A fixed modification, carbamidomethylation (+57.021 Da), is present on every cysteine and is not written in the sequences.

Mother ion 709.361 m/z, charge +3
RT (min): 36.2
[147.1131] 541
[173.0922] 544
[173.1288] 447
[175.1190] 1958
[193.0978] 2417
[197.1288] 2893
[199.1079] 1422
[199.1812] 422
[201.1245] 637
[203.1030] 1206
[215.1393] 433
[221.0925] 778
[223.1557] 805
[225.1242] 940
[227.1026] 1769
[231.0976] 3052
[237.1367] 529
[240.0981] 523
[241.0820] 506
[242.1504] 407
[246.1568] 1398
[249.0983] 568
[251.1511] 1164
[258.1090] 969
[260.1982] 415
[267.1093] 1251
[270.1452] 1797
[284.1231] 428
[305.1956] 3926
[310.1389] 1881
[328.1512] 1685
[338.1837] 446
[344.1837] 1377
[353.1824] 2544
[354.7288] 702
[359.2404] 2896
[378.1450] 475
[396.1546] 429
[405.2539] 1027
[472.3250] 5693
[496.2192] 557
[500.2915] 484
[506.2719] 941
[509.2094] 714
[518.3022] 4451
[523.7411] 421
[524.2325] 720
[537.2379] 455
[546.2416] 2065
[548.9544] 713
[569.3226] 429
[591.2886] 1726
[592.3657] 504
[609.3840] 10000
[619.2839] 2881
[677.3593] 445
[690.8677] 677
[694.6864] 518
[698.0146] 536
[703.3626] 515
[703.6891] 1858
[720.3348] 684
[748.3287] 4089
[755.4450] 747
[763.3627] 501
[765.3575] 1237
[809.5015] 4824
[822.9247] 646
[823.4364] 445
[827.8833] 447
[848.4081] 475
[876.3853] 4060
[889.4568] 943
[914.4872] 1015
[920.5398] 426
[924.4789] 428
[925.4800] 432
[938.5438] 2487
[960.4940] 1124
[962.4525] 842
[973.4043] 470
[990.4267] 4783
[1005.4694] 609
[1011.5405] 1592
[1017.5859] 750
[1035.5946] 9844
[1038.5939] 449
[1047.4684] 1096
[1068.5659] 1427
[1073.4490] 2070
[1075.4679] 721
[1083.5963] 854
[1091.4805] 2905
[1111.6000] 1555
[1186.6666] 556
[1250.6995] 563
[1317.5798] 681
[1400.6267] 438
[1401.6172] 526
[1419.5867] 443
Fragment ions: 175.1190 (y1) | 246.1568 (y2) | 359.2404 (y3) | 472.3250 (y4) | 609.3840 (y5) | 305.1956 (y5++) | 354.7288 (y6++) | 809.5015 (y7) | 405.2539 (y7++) | 938.5438 (y8) | 1035.5946 (y9) | 518.3022 (y9++) | 822.9247 (y14++) | 225.1242 (b2) | 353.1824 (b3) | 619.2839 (b5) | 748.3287 (b6) | 876.3853 (b7) | 990.4267 (b8) | 1091.4805 (b9) | 546.2416 (b9++) | 1317.5798 (b11) | 827.8833 (b14++) | 920.5398 (y8-H2O) | 1017.5859 (y9-H2O) | 973.4043 (b8-NH3) | 537.2379 (b9-H2O++) | 197.1288 (a2) | 591.2886 (a5) | 720.3348 (a6) | 703.3626 (precursor-H2O+++) | 703.6891 (precursor-NH3+++) | 173.1288 (int(TV-CO)) | 199.1079 (int(TP)) | 201.1245 (int(TV)) | 203.1030 (int(ET-CO)) | 223.1557 (int(HL-CO)) | 227.1026 (int(PE)) | 231.0976 (int(ET)) | 237.1367 (int(VH)) | 240.0981 (int(QE-H2O)) | 242.1504 (int(IQ)) | 249.0983 (int(EH-H2O)) | 251.1511 (int(HL)) | 258.1090 (int(QE)) | 267.1093 (int(EH)) | 310.1389 (int(TPE-H2O)) | 328.1512 (int(TPE)) | 338.1837 (int(TVH)) | 396.1546 (int(EHE)) | 509.2094 (int(HEQN)) | 677.3593 (int(PETVHL))
Peptide call: (-17.03)-QIQEHEQNTPETVHLIAR
Estimated probability: 99%
Modifications: cyclisation to pyroglutamate on the N-terminus; Elemental formula: C91H144N28O31; Monoisotopic mass: 2125.0552 Da; Explained intensity: 74%; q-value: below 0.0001; Order not fixed by the main ion series: Q1-I2

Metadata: Enzymatic digestion was performed using trypsin. Fragmentation = HCD.